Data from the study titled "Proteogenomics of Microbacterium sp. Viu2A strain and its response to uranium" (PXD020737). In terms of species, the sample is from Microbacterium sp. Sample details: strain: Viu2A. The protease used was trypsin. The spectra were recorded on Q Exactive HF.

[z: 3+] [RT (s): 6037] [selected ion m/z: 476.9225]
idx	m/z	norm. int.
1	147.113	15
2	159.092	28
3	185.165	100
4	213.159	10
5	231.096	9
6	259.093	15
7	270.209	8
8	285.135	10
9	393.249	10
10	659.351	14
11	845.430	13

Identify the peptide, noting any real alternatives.
LVEELWEHFVK
Conf.: 99%

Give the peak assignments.
147.113 = y1 | 393.249 = y3 | 659.351 = y5 | 845.430 = y6 | 213.159 = b2 | 185.165 = a2 | 231.096 = int EE-CO | 259.093 = int EE | 285.135 = int HF | 159.092 = Imm-W

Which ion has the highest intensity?
m/z 185.165 corresponds to a2, i.e. the first 2 residues (LV), charge 1+, minus CO.

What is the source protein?
Lysine--tRNA ligase (lysS, A0ACD4B866, Microbacterium maritypicum), residues 380 to 390.

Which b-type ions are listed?
b2.

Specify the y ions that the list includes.
y1, y3, y5 and y6.